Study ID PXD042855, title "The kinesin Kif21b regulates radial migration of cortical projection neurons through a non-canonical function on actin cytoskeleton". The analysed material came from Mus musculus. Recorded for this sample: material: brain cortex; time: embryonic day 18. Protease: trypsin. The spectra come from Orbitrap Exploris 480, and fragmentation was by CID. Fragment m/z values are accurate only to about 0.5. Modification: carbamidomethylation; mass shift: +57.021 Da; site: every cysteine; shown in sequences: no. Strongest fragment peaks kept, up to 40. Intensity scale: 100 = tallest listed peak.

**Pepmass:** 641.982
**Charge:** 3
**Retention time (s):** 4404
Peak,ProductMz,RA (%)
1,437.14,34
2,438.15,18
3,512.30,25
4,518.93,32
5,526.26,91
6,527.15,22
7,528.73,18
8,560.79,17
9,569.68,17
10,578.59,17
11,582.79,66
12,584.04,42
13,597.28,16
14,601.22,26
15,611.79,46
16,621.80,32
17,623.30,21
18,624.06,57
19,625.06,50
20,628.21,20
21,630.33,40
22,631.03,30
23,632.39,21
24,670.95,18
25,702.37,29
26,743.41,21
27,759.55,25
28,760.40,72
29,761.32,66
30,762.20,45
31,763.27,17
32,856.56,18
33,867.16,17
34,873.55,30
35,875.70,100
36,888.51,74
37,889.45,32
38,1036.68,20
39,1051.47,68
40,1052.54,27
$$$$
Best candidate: LLEYLKQM(ox)MPGSDPER with an M+1 precursor [25%]; or LLEYLKQ(deam)M(ox)MPGSDPER [25%]
The extra dalton could be deamidation or an isotope peak.
Annotated peaks for the leading candidate: 584.04 = b9²⁺, 623.30 = b10-H2O²⁺, 632.39 = b5 or b10²⁺, 743.41 = b6-NH3, 760.40 = b6, 888.51 = b7 or y8